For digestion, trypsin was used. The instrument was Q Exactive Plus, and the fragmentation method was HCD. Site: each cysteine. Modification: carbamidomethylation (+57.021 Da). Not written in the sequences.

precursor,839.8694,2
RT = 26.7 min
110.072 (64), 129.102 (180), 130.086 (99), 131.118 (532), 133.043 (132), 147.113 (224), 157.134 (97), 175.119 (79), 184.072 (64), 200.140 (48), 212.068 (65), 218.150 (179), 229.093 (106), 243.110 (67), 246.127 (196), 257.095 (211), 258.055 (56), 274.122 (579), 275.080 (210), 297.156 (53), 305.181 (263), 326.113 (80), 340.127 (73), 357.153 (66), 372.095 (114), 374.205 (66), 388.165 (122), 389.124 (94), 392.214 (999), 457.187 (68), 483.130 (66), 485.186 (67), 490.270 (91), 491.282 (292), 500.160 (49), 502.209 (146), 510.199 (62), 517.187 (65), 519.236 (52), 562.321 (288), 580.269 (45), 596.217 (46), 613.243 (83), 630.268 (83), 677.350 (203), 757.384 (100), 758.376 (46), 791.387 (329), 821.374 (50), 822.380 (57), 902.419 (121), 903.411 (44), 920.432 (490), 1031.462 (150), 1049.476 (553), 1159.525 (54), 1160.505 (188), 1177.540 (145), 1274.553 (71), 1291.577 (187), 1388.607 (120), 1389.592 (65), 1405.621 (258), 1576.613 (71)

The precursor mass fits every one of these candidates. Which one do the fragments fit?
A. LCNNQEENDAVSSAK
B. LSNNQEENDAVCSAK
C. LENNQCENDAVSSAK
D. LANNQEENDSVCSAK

The answer is A, LCNNQEENDAVSSAK.

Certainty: 99%
Fragment assignments: 129.102: y1-H2O, 130.086: y1-NH3, 133.043: C(cam) immonium, 147.113: y1, 200.140: y2-H2O, 218.150: y2, 229.093: internal NN, 243.110: internal NQ, 246.127: a2, 274.122: b2, 275.080: internal CN, 305.181: y3, 357.153: internal NNQ, 374.205: y4-H2O, 388.165: b3, 389.124: internal CNN, 392.214: y4, 485.186: b4-NH3, 491.282: y5, 502.209: b4, 517.187: internal CNNQ, 562.321: y6, 580.269: y11-H2O++, 613.243: b5-NH3, 630.268: b5, 677.350: y7, 791.387: y8, 902.419: y9-H2O, 903.411: y9-NH3, 920.432: y9, 1031.462: y10-H2O, 1049.476: y10, 1159.525: y11-H2O, 1160.505: y11-NH3, 1177.540: y11, 1274.553: y12-NH3, 1291.577: y12, 1405.621: y13